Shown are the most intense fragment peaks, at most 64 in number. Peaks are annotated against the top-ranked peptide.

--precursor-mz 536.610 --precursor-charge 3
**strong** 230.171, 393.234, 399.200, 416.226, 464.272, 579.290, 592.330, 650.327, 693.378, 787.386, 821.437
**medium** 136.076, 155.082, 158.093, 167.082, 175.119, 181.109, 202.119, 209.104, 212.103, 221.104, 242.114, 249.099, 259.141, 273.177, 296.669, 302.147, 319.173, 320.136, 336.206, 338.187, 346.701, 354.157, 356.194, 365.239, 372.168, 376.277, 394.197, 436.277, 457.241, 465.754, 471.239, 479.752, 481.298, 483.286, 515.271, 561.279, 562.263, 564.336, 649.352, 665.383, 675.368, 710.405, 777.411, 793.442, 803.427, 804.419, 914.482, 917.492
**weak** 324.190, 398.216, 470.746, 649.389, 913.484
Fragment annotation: immonium Y 136.08 | int(PG) 155.08 | y1-NH3 158.09 | y1 175.12 | int(HA-CO) 181.11 | int(HA) 209.10 | cleaved tag 230.17 | int(PGS) 242.11 | y3-NH3 302.15 | y3 319.17 | a1 365.24 | int(HAY) 372.17 | b1 393.23 | y7^2 394.20 | y4-H2O 398.22 | y4-NH3 399.20 | y4 416.23 | a2 436.28 | b2 464.27 | b6-H2O^2 470.75 | b6-NH3^2 471.24 | b6^2 479.75 | b7^2 515.27 | y5-H2O 561.28 | y5-NH3 562.26 | a3 564.34 | y5 579.29 | b3 592.33 | y6 650.33 | a4 665.38 | b4-H2O 675.37 | b4 693.38 | y7 787.39 | a5 793.44 | b5-H2O 803.43 | b5 821.44
Proposed sequence: [TMT6plex]-YAQTQHAYPGSR
Chance of being right: 99%
Formula: C68[13C]4H107N20[15N]O21
Monoisotopic mass: 1606.8055 Da
Intensity explained: 79%
Bonds covered: 10 of 11
Measured neutral mass: 1606.808 Da

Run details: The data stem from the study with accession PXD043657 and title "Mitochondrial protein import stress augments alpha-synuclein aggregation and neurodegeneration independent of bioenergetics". This one is from Mus musculus. Experimental condition: material: spinal cord, Triton X-100 insoluble fraction; extract: 0.5% Triton X-100 insoluble fraction. Digested with trypsin. Instrument: Orbitrap Fusion Lumos.